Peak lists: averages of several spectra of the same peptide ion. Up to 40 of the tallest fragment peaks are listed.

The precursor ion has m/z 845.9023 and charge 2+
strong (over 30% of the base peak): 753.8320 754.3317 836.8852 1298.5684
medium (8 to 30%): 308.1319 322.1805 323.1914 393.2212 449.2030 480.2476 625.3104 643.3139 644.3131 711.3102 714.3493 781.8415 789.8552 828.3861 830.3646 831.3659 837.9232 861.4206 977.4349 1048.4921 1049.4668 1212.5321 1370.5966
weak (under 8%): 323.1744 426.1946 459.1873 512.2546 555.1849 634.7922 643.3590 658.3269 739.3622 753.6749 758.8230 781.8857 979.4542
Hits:
1. LAHASYAFNSYYQR (secure)
Mods: none
Elemental formula: C78H107N21O22
Calculated monoisotopic mass: 1689.7900 Da
Cleavages seen: 8 of 13
Stretches of unproven order: L1-A2, N9-Q13
Labelled peaks:
- y6+, 830.3646
- y7+, 977.4349
- y8+, 1048.4921
- y10+, 1298.5684
- y12++, 753.8320
- b3+, 322.1805
- b4+, 393.2212
- b5+, 480.2476
- b6+, 643.3139
- b7+, 714.3493
- b8+, 861.4206
- b13++, 758.8230
- y3-NH3+, 449.2030
- b6-H2O+, 625.3104
- b12-H2O+, 1370.5966
- p-H2O++, 836.8852
- int(HASY), 459.1873

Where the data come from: The sample is from Zea mays. The fragments were produced by CID.